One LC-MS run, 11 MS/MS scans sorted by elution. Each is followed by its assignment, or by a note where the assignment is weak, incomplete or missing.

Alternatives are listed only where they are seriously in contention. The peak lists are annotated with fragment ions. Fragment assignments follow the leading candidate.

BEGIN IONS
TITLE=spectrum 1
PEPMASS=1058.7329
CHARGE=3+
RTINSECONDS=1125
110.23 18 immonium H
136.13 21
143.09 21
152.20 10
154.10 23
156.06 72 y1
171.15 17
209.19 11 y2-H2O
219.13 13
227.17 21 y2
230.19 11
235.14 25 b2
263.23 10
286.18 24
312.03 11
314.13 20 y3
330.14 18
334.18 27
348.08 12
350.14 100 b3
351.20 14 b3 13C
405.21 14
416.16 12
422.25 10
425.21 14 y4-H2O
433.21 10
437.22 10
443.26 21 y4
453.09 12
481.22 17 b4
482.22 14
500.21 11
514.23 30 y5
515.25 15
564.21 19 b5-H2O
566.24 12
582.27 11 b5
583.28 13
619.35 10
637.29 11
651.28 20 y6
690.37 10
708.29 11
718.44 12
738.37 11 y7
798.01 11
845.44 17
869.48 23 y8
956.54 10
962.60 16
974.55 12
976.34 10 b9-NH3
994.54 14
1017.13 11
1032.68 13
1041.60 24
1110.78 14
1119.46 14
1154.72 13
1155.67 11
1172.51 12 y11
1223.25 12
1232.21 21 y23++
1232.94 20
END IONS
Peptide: SM(+15.99)DMTQPEGEHSAHEGMEGMDMSHAESAH as its M+2 isotope
Match probability: 0.70
Also possible: SMDM(+15.99)TQPEGEHSAHEGMEGMDMSHAESAH as its M+2 isotope - 0.25
Same sequence; the site is what is uncertain.

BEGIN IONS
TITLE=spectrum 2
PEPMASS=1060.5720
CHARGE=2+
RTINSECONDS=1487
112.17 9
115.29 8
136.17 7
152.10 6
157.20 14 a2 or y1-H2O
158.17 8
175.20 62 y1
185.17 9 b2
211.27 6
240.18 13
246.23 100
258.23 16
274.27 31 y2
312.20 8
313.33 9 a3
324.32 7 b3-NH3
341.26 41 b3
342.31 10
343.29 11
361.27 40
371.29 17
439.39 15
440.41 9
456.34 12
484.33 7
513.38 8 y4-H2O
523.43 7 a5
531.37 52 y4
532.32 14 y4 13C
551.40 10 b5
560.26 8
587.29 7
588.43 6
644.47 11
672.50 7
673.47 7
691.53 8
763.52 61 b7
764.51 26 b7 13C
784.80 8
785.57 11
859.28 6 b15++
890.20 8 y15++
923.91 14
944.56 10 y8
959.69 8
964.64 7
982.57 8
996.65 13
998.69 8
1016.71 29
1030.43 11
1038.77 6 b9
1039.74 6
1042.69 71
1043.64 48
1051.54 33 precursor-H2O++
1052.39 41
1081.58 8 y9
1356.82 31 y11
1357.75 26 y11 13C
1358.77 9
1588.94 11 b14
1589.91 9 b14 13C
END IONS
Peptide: ALRPLPDKFHGLQDQEVR as its M+1 isotope
Match probability: 0.90
Also possible: none

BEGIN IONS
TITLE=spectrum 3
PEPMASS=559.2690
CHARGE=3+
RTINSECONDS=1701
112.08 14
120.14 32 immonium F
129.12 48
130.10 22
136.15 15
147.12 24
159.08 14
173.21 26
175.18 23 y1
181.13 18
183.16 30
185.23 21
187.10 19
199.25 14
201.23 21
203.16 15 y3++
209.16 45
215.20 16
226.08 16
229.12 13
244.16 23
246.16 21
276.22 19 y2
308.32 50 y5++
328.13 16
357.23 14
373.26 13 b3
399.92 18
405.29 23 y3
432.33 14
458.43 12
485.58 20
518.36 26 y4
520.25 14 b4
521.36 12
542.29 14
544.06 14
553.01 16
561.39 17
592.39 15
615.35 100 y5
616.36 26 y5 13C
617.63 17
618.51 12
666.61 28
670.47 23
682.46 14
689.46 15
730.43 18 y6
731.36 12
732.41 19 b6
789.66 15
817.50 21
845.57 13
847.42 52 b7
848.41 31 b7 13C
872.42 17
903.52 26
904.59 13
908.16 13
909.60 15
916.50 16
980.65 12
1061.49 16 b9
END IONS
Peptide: SERFPN(+0.98)DVDPIETR
Match probability: 0.85
Also possible: none

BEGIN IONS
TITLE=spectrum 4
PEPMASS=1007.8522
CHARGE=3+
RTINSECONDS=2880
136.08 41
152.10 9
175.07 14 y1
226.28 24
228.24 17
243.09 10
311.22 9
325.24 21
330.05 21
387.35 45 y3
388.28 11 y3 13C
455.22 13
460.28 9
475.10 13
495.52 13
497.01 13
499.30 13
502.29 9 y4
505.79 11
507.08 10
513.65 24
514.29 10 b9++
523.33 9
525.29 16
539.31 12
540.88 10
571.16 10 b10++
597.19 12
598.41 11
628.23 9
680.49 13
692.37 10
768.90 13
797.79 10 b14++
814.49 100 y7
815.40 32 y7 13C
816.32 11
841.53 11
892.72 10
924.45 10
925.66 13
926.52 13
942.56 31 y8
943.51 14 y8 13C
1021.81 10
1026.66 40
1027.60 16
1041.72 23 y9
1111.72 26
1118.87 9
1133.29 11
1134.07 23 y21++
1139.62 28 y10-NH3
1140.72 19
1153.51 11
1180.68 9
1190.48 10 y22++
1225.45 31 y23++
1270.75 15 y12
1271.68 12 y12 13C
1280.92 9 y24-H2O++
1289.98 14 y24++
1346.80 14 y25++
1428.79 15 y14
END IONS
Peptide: TDINQALN(+0.98)RLPQVEGTGGDVQPSQDLVR
Match probability: 0.40
Also possible: TDINQALNRLPQVEGTGGDVQPSQDLVR as its M+1 isotope - 0.35; TDIN(+0.98)QALNRLPQVEGTGGDVQPSQDLVR - 0.10; TDINQ(+0.98)ALNRLPQVEGTGGDVQPSQDLVR - 0.10

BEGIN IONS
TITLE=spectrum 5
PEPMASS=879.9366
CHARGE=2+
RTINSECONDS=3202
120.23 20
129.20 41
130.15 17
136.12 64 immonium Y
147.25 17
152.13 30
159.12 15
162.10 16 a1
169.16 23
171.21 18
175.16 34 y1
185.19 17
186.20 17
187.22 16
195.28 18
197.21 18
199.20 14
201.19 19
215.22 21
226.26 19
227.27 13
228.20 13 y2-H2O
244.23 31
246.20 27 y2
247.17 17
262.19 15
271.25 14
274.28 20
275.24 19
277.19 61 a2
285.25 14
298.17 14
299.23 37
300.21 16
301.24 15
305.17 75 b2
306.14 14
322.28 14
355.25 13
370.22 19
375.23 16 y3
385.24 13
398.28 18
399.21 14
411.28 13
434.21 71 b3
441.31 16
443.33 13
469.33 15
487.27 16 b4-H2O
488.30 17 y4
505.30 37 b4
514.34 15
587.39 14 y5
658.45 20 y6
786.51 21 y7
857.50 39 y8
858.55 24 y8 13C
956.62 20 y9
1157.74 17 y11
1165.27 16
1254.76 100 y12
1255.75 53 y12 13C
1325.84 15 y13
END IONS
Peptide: (+26.02)-YDEAPSNVAQAVIEAR
Match probability: 0.90
Also possible: none

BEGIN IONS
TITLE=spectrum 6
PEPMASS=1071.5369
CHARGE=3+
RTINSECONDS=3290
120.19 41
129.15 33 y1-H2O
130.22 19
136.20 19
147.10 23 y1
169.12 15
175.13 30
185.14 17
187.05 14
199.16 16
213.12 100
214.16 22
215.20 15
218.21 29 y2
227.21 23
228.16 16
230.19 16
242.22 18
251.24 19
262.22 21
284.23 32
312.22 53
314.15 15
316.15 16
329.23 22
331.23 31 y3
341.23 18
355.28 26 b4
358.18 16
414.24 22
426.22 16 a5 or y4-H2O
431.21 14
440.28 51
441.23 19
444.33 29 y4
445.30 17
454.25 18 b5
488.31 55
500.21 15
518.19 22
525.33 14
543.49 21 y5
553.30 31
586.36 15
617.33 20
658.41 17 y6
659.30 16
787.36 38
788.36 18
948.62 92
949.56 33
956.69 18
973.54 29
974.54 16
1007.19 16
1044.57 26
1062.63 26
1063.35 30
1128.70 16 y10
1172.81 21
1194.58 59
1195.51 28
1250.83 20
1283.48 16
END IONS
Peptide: AAPDVQLLMNDSQNDQSKQNDQIDVLLAK as its M+1 isotope
Match probability: 0.80
Also possible: none

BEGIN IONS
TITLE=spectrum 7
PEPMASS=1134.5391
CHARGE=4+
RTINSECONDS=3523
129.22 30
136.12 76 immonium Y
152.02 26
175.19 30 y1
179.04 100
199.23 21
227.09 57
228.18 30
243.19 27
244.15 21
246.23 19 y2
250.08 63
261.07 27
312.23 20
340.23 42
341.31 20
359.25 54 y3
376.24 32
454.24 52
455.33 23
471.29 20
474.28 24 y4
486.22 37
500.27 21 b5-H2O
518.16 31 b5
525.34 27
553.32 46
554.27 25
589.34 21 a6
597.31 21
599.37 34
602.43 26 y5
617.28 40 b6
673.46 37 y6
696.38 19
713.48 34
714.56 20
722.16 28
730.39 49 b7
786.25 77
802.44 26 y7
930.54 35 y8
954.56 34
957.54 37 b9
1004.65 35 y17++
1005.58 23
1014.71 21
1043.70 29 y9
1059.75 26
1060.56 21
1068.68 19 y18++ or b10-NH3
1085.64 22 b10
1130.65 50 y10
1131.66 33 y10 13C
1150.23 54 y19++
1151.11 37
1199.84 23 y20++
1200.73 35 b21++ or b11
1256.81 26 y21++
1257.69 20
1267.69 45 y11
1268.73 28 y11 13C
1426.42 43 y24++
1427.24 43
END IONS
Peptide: AAMEDVLKVQDQN(+0.98)QIPELNVYQC(+57.02)GTYQMHSLQEAQDIAR
Match probability: 0.35
Also possible: AAMEDVLKVQDQNQIPELNVYQC(+57.02)GTYQMHSLQEAQDIAR as its M+1 isotope - 0.15; AAMEDVLKVQDQNQIPELN(+0.98)VYQC(+57.02)GTYQMHSLQEAQDIAR - 0.15; AAMEDVLKVQDQ(+0.98)NQIPELNVYQC(+57.02)GTYQMHSLQEAQDIAR - 0.10

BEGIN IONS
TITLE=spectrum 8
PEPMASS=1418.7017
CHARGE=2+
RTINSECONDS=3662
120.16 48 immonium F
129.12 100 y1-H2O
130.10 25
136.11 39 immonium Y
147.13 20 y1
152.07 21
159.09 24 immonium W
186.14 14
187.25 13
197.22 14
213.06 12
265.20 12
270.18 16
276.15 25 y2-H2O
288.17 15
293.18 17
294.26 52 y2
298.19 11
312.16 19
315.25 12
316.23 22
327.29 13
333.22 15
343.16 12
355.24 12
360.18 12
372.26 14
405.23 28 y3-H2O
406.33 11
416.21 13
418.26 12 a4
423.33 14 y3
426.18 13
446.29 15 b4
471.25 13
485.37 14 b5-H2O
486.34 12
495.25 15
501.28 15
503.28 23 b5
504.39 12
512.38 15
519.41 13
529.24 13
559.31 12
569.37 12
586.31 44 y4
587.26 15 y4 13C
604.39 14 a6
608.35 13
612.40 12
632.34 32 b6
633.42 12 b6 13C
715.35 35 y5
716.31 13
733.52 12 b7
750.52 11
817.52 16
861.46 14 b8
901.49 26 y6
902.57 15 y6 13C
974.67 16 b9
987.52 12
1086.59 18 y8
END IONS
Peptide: LGFKGETQINDQLTGFGQWEYEFK as its M+1 isotope
Match probability: 0.85
Also possible: none

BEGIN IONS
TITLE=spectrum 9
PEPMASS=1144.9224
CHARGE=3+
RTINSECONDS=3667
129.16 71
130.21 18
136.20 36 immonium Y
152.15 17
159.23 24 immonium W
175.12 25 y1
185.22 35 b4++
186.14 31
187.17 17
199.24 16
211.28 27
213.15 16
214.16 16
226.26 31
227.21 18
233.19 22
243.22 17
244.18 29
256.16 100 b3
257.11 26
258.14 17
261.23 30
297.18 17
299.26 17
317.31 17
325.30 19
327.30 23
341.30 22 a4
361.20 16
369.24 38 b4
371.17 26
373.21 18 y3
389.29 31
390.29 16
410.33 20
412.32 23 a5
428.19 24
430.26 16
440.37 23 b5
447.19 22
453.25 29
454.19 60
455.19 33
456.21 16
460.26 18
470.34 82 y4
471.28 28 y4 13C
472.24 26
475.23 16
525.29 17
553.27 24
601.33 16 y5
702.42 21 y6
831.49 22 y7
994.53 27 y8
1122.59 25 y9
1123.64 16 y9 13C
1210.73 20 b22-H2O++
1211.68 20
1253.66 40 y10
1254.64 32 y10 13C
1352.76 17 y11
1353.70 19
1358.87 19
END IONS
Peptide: AALLADKPVSQSDLNKIEWVMQYETMPPTR as its M+1 isotope
Match probability: 0.85
Also possible: none

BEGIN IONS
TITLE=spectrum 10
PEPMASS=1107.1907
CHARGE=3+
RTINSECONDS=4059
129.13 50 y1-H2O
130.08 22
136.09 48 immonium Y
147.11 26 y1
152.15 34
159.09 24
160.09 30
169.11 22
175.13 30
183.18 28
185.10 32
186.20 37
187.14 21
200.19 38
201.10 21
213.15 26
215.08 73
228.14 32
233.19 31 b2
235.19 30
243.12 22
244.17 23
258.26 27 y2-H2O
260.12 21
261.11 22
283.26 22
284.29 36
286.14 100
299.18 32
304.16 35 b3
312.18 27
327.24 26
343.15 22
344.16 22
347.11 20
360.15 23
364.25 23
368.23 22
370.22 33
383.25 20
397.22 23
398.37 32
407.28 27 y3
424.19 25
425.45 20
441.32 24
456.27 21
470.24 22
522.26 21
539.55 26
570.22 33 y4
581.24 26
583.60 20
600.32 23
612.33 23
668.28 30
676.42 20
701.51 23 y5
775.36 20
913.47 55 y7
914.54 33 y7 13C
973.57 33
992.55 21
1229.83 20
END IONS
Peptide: MTAMGQANALAVLAVGDKGC(+57.02)FLNAPDMYMEK as its M+2 isotope
Match probability: 0.50
Also possible: none

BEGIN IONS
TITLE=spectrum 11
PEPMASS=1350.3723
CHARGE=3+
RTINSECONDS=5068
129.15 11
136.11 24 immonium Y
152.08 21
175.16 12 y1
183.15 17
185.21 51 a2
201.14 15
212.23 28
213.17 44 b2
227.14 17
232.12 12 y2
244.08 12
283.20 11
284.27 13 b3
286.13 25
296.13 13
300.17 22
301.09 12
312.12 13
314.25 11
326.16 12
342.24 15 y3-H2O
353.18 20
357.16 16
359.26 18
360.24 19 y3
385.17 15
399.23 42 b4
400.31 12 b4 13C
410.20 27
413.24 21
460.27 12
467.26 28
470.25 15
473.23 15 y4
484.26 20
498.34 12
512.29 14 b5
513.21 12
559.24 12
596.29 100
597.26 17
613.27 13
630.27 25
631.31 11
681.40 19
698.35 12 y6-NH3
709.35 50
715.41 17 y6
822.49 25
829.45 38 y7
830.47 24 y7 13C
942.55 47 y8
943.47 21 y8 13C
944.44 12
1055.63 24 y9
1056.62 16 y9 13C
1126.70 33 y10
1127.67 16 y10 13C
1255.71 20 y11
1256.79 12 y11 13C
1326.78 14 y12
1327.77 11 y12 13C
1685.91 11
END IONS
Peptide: LVADLPESFYTQAAKEISLSEAPNFAEAIINNQIQGR as its M+1 isotope
Match probability: 0.55
Also possible: LVADLPESFYTQAAKEISLSEAPN(+0.98)FAEAIINNQIQGR - 0.30
Either deamidation, or the instrument picked a heavier isotope.

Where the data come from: The sample originates from Escherichia coli. Clinical Escherichia coli and Klebsiella pneumoniae isolates were profiled by whole genome sequencing, broth microdilution susceptibility testing and shotgun proteomics to see which antimicrobial resistance proteins can be detected by LC-MS/MS and explain resistance to beta-lactams, aminoglycosides and fluoroquinolones. Protein abundances, including porins, were compared between resistant and susceptible isolates. Sample conditions: material: cell pellet; medium: Mueller-Hinton II broth; time: overnight culture. Proteolysis: trypsin. MS instrument: Orbitrap Fusion Lumos | fragmentation: HCD. Fragment m/z values are accurate only to about 0.5.